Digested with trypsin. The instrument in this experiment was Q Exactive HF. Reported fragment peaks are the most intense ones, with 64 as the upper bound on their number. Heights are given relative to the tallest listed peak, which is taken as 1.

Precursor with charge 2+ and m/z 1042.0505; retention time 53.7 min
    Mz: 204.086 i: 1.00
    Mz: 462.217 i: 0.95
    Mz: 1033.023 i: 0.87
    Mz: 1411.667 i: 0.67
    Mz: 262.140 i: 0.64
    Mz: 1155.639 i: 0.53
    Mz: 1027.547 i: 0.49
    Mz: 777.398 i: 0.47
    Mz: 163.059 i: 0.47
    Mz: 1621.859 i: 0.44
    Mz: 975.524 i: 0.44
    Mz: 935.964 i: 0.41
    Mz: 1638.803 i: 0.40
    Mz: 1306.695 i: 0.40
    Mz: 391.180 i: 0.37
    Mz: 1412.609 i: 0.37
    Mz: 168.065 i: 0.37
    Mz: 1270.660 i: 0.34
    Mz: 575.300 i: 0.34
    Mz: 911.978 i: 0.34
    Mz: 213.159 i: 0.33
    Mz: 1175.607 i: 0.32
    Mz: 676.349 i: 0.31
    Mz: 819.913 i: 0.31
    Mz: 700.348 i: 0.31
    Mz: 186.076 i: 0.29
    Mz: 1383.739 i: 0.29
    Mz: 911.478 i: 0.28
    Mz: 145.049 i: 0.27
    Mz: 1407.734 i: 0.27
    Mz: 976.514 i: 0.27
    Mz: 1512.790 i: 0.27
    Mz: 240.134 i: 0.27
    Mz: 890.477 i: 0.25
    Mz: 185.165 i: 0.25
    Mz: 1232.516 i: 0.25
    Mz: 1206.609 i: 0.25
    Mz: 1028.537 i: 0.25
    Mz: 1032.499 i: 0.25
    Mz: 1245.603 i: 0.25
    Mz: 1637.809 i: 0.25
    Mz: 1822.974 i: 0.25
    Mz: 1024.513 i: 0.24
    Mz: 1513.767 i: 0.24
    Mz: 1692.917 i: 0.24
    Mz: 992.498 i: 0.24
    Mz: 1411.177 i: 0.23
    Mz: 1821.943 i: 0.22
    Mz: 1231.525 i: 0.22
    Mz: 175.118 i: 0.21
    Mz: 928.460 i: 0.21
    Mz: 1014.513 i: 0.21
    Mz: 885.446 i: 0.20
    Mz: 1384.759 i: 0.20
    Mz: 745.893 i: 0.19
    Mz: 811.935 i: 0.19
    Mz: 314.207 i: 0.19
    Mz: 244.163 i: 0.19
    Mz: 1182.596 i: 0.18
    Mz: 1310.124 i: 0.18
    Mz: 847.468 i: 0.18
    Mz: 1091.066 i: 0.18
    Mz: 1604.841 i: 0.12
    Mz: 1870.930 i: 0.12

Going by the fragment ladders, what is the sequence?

The precursor ion (m/z 1042.0505, charge 2+) has a neutral mass of 2082.086 Da.

y ladder as read from the C-terminus, with water plus a proton (19.018) as the base:
y2 262.140: +243.122 = a gap, perhaps D + K, or R + S
y3 391.180: +129.040 = E
y4 462.217: +71.037 = A
y5 575.300: +113.083 = L/I
y6 676.349: +101.049 = T
y7 777.398: +101.049 = T
y8 890.477: +113.079 = L/I
y9 1027.547: +137.070 = H
y10 1155.639: +128.092 = K
y11 1270.660: +115.021 = D
y12 1383.739: +113.079 = L/I
y13 1512.790: +129.051 = E
y(n) 1870.930: +358.140 = a gap, left open
Last y ion to whole peptide (MH+): 212.16 = a gap, perhaps L/I + V

From the N-terminus, the b series, with one proton (1.007) as its origin:
b2 213.159: +212.152 = a gap, perhaps L/I + V
b3 314.207: +101.048 = T
b(n) 700.348: +386.141 = a gap, left open
b(n) 928.460: +228.112 = a gap, perhaps D + L/I, or E + V, or M + P
b(n) 1306.695: +378.235 = a gap, left open
b(n) 1407.734: +101.039 = T
b(n) 1621.859: +214.125 = a gap, perhaps L/I + T
b(n) 1821.943: +200.084 = a gap, perhaps A + E
Last b -> MH+ - H2O (whole peptide): 243.14 = a gap, perhaps D + K, or R + S

Between the cleavages of b 314.207 and y 1512.790, by the precursor mass: 257.10 = a gap, perhaps A + W, or E + Q

So far the sequence reads <212.152>T<257.10>ELDKHLTTLAE<243.122>, with masses in place of the unread parts. L = Leu or Ile.

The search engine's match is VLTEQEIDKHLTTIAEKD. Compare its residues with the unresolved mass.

VL accounts for the 212.152 gap (calc. 212.152).
EQ accounts for the 257.10 gap (calc. 257.101).
KD accounts for the 243.122 gap (calc. 243.122).
Calculated mass 2082.084 Da; observed 2082.086 Da.

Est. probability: 0.99
Marked peaks:
185.165  a2
213.159  b2
262.140  y2
314.207  b3
391.180  y3
462.217  y4
575.300  y5
676.349  y6
700.348  b6
745.893  b13-H2O 2+
777.398  y7
885.446  y15 2+
890.477  y8
911.478  b16 2+
911.978  b16 2+ 13C
928.460  b8
935.964  y16 2+
975.524  b17 2+
992.498  y17 2+
1027.547  y9
1155.639  y10
1175.607  b10-H2O
1270.660  y11
1306.695  b11
1383.739  y12
1407.734  b12
1512.790  y13
1604.841  b14-NH3
1621.859  b14
1692.917  b15
1821.943  b16
1870.930  y16